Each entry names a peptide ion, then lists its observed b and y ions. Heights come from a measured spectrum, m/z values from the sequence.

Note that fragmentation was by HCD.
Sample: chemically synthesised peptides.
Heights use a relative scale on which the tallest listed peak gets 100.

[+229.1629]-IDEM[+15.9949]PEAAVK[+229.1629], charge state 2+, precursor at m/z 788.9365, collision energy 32
343.254=47 <b1>
376.276=81 <y1>
422.260=2 <y6 2+>
458.281=89 <b2>
475.344=33 <y2>
546.381=28 <y3>
587.324=71 <b3>
617.418=34 <y4>
734.359=39 <b4>
746.461=6 <y5>
831.412=2 <b5>
843.514=100 <y6>
960.455=8 <b6>
990.549=9 <y7>
1031.492=8 <b7>
1102.529=11 <b8>
1119.592=10 <y8>
1201.597=11 <b9>
1234.619=11 <y9>

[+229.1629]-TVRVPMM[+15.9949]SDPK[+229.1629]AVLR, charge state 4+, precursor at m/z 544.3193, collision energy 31
175.119=12 <y1>
293.697=4 <b3 2+>
456.813=100 <y6 2+>
497.274=2 <y11 3+>
557.843=2 <y8 2+>
572.990=4 <b11 3+>
596.669=5 <b12 3+>
629.691=7 <b13 3+>
631.360=2 <y9 2+>
631.825=45 <b9 2+>
667.386=7 <b14 3+>
745.407=2 <y11 2+>

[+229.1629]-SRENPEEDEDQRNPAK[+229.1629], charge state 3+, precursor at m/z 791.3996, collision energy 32
272.686=1 <y3 2+>
376.276=3 <y1>
407.758=1 <y5 2+>
471.788=100 <y6 2+>
473.303=1 <b2>
529.301=5 <y7 2+>
544.366=10 <y3>
593.823=29 <y8 2+>
602.346=2 <b3>
651.336=7 <y9 2+>
658.409=4 <y4>
716.389=4 <b4>
780.379=4 <y11 2+>
828.905=4 <y12 2+>
857.895=3 <b12 2+>
885.926=2 <y13 2+>
914.917=6 <b13 2+>
942.484=3 <b6>
950.448=3 <y14 2+>
998.962=1 <b15 2+>
1071.527=4 <b7>
1186.554=13 <b8>
1315.596=2 <b9>
1430.623=31 <b10>

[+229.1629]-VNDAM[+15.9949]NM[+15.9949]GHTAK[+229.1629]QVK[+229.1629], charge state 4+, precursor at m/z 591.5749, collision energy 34
329.239=4 <b1>
376.276=16 <y1>
423.940=18 <y7 3+>
442.947=8 <y8 3+>
443.282=10 <b2>
475.344=4 <y2>
480.834=14 <y4 2+>
491.959=10 <y9 3+>
516.352=51 <y5 2+>
529.973=14 <y10 3+>
558.308=49 <b3>
566.876=100 <y6 2+>
578.985=6 <y11 3+>
602.664=16 <y12 3+>
603.403=4 <y3>
616.273=10 <b9 2+>
629.346=27 <b4>
635.406=31 <y7 2+>
663.917=67 <y8 2+>
666.797=4 <b10 2+>
776.381=12 <b5>
794.456=8 <y10 2+>
890.424=6 <b6>

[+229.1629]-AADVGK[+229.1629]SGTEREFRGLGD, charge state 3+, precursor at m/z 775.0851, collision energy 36
301.207=26 <b1>
372.244=9 <b2>
475.246=17 <y8 2+>
487.271=100 <b3>
500.813=9 <b6 2+>
586.340=4 <b4>
623.364=4 <b9 2+>
664.341=35 <y6>
687.885=13 <b10 2+>
765.936=9 <b11 2+>
793.384=9 <y7>
830.457=9 <b12 2+>
840.947=9 <y13 2+>
869.458=4 <y14 2+>
903.991=4 <b13 2+>
918.992=48 <y15 2+>
976.505=4 <y16 2+>
1012.024=9 <y17 2+>

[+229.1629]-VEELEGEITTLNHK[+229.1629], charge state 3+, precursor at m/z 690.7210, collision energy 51
257.171=13 <y2 2+>
314.192=2 <y3 2+>
329.239=49 <b1>
376.276=78 <y1>
458.281=51 <b2>
471.782=2 <y6 2+>
513.335=24 <y2>
587.324=100 <b3>
627.378=10 <y3>
700.408=41 <b4>
740.462=2 <y4>
829.450=26 <b5>
841.509=1 <y5>
886.472=24 <b6>
1015.515=14 <b7>

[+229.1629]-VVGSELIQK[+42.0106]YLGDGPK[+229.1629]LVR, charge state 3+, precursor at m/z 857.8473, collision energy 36
175.119=14 <y1>
329.239=22 <b1>
421.295=2 <y5 2+>
428.307=10 <b2>
449.805=100 <y6 2+>
485.328=4 <b3>
507.319=3 <y7 2+>
535.830=5 <y8 2+>
572.361=5 <b4>
592.372=4 <y9 2+>
613.371=8 <b9 2+>
673.903=4 <y10 2+>
701.403=32 <b5>
758.956=4 <y11 2+>
814.487=37 <b6>
822.985=6 <y12 2+>
879.527=5 <y13 2+>
898.604=32 <y6>
927.571=25 <b7>
1055.630=17 <b8>
1070.652=17 <y8>
1093.135=4 <b16 2+>
1122.152=8 <y18 2+>
1183.736=12 <y9>
1199.212=5 <b18 2+>
1225.735=8 <b9>
1346.799=13 <y10>
1673.931=3 <b13>

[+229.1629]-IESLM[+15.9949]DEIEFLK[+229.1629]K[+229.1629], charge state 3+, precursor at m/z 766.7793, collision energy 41
343.254=81 <b1>
376.276=100 <y1>
423.812=8 <y3 2+>
472.297=88 <b2>
497.347=29 <y4 2+>
559.329=97 <b3>
561.868=18 <y5 2+>
618.410=21 <y6 2+>
672.413=81 <b4>
682.931=25 <y7 2+>
733.534=35 <y2>
740.445=15 <y8 2+>
846.618=31 <y3>
993.686=29 <y4>
1122.729=34 <y5>
1479.882=11 <y8>

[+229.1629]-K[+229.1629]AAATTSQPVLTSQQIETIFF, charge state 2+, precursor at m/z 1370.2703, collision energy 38
166.086=3 <y1>
313.155=8 <y2>
587.428=27 <b1>
707.427=100 <b10 2+>
729.502=24 <b3>
763.969=49 <b11 2+>
800.539=24 <b4>
814.493=24 <b12 2+>
858.009=4 <b13 2+>
901.587=21 <b5>
922.038=8 <b14 2+>
986.067=11 <b15 2+>
1002.635=17 <b6>
1042.609=3 <b16 2+>
1089.667=23 <b7>
1107.131=3 <b17 2+>
1217.725=85 <b8>
1314.778=6 <b9>
1413.847=21 <b10>
1526.931=11 <b11>
1627.978=3 <b12>

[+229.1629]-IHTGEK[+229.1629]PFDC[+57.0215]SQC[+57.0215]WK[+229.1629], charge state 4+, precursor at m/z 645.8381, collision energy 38
240.660=6 <b2 2+>
281.681=2 <y2 2+>
291.184=6 <b3 2+>
319.695=5 <b4 2+>
343.254=20 <b1>
361.696=5 <y3 2+>
375.566=18 <b6 3+>
376.276=94 <y1>
384.216=7 <b5 2+>
407.917=6 <b7 3+>
456.940=4 <b8 3+>
480.313=19 <b2>
495.282=25 <b9 3+>
548.625=6 <b10 3+>
562.355=86 <y2>
562.845=100 <b6 2+>
577.636=4 <b11 3+>
581.361=4 <b3>
611.371=2 <b7 2+>
620.322=2 <b12 3+>
638.382=2 <b4>
684.906=9 <b8 2+>
722.386=52 <y3>
742.419=45 <b9 2+>
767.425=9 <b5>
822.434=8 <b10 2+>
850.444=7 <y4>
865.950=8 <b11 2+>
907.460=1 <y10 2+>
929.980=7 <b12 2+>
937.476=3 <y5>
1097.507=1 <y6>

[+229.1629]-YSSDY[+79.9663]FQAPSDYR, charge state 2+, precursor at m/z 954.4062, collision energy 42
175.119=22 <y1>
338.182=100 <y2>
393.234=16 <b1>
480.266=7 <b2>
567.298=3 <b3>
637.294=10 <y5>
682.325=27 <b4>
708.331=5 <y6>
925.354=7 <b5>
983.458=2 <y8>
1072.423=3 <b6>
1200.481=3 <b7>
1226.488=2 <y9>

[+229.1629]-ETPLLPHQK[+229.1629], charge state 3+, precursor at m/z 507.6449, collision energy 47
321.200=21 <y3 2+>
359.213=36 <b1>
369.727=2 <y4 2+>
376.276=44 <y1>
460.260=100 <b2>
504.334=63 <y2>
557.313=9 <b3>
641.393=17 <y3>
670.397=51 <b4>
738.446=9 <y4>
783.481=8 <b5>

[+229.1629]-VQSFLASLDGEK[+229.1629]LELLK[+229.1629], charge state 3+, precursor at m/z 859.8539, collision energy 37
329.239=38 <b1>
376.276=33 <y1>
457.297=23 <b2>
489.360=16 <y2>
544.329=17 <b3>
601.418=20 <y6 2+>
602.444=19 <y3>
665.939=3 <y7 2+>
691.398=23 <b4>
694.450=100 <y8 2+>
731.486=16 <y4>
751.963=9 <y9 2+>
804.482=23 <b5>
808.505=6 <y10 2+>
844.570=14 <y5>
852.021=12 <y11 2+>
867.496=17 <b12 2+>
875.519=18 <b6>
887.540=13 <y12 2+>
924.038=7 <b13 2+>
944.082=10 <y13 2+>
962.551=10 <b7>
988.559=19 <b14 2+>
1017.616=7 <y14 2+>
1045.101=13 <b15 2+>
1061.132=13 <y15 2+>
1075.635=3 <b8>
1101.643=10 <b16 2+>
1125.161=15 <y16 2+>
1190.662=30 <b9>
1247.683=2 <b10>
1376.726=5 <b11>
1387.892=4 <y8>
1502.919=4 <y9>
1616.004=2 <y10>
1703.036=3 <y11>
1774.073=1 <y12>